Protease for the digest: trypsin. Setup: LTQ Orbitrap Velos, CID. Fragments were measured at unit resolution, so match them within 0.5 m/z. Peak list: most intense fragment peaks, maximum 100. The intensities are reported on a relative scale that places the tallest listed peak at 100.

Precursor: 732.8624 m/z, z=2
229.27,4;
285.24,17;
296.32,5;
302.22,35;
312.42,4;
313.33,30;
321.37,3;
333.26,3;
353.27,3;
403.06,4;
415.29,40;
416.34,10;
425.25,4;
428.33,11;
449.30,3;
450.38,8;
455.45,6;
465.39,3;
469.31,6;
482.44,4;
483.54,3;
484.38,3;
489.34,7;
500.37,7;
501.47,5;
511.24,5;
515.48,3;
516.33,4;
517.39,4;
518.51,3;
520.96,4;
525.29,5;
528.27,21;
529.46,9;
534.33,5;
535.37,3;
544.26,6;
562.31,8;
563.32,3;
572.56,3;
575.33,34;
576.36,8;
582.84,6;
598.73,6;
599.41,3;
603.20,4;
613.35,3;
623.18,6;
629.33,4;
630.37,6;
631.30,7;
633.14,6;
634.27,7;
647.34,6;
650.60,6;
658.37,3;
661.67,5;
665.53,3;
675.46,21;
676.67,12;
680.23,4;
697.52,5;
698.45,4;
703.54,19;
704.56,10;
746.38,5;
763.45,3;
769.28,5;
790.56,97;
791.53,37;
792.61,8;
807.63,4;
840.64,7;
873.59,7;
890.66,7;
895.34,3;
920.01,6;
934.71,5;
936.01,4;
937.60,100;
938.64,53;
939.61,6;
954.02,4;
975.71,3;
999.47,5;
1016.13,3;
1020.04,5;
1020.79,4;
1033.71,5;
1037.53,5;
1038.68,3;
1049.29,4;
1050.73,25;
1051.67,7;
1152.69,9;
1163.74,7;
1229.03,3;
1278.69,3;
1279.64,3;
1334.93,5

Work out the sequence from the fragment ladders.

The precursor at m/z 732.8624, charge 2+, has a neutral mass of 1463.710 Da.

The y ions, taken from the C-terminus, build up from water plus a proton (19.018):
y2 313.33: +294.31 = possibly F + F, or F + M(+15.99), or M + Y, or M(+15.99) + M(+15.99) (order not shown)
y3 428.33: +115.00 = D
y4 575.33: +147.00 = F
y5 703.54: +128.21 = K/Q
y6 790.56: +87.02 = S
y7 937.60: +147.04 = F
y8 1050.73: +113.13 = L/I
y9 1163.74: +113.01 = L/I
y10 1278.69: +114.95 = D
Delta (MH+ - last y): 186.03 = W

b series read N-terminus first; origin at a proton (1.007):
b2 302.22: +301.21 = possibly D + W (order not shown)
b3 415.29: +113.07 = L/I
b4 528.27: +112.98 = L/I
b5 675.46: +147.19 = F
b7 890.66: +215.20 = possibly K/Q + S, or N + T (order not shown)
b8 1037.53: +146.87 = F
b9 1152.69: +115.16 = D
Delta mass, final b ion to full peptide (MH+ minus water): 294.02 = possibly F + F, or F + M(+15.99), or M + Y, or M(+15.99) + M(+15.99) (order not shown)

These steps get as far as WDLLFS(K/Q)FD<294.31>, leaving the gaps open. I and L are not distinguished.

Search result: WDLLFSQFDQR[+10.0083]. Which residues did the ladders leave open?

QR[+10.0083] accounts for the 294.31 gap (calc. 294.168).
Total: 1463.707 Da calculated, 1463.710 Da from the precursor.

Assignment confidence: 0.99
Identified fragments: 285.24 (b2-NH3); 296.32 (y2-NH3); 302.22 (b2); 313.33 (y2); 415.29 (b3); 416.34 (b3 isotope); 428.33 (y3); 500.37 (a4); 528.27 (b4); 529.46 (b4 isotope); 575.33 (y4); 576.36 (y4 isotope); 675.46 (b5); 703.54 (y5); 704.56 (y5 isotope); 790.56 (y6); 791.53 (y6 isotope); 873.59 (b7-NH3); 890.66 (b7); 937.60 (y7); 938.64 (y7 isotope); 1037.53 (b8); 1038.68 (b8 isotope); 1050.73 (y8); 1051.67 (y8 isotope); 1152.69 (b9); 1163.74 (y9); 1278.69 (y10); 1279.64 (y10 isotope)